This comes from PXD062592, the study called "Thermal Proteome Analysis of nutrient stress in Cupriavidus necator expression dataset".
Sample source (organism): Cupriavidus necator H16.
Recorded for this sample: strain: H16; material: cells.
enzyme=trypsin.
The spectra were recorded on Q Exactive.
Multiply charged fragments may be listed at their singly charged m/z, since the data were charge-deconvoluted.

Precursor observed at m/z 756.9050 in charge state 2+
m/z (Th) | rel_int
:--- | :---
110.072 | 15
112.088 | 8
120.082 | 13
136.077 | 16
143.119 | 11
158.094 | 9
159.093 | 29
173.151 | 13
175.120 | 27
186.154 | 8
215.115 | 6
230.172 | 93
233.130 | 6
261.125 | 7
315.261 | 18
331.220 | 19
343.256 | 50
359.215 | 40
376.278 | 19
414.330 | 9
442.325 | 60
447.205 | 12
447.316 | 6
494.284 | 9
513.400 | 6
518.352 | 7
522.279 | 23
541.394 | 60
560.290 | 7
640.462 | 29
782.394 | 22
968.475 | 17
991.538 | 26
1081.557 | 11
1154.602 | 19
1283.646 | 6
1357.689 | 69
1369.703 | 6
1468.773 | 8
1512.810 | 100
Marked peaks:
mz,ion
175.120,y1
991.538,y8
1154.602,y9
359.215,b1
522.279,b2
782.394,b4
968.475,b5
1081.557,b6
158.094,y1-NH3
215.115,y2-NH3
331.220,a1
494.284,a2
1512.810,precursor
447.205,internal PYW
560.290,internal PYWL
112.088,imm(R-NH3)
136.077,imm(Y)
159.093,imm(W)
230.172,intact tag
Best hit: [TMT6plex]-EYPYWLVTGR
Probability correct: 0.99
Mods: a TMT 6/10/11-plex tag on the N-terminus | Molecular formula: C70[13C]4H106N15[15N]O18 | Calculated mass: 1511.7976 Da | Precursor error: -1.4 ppm | Intensity explained: 54% | Bonds covered: 6 of 9 | Protein match: Periplasmic nitrate reductase (napA, P39185) | Taxon: Cupriavidus necator | Order not shown by the fragments: P3-Y4, V7-G9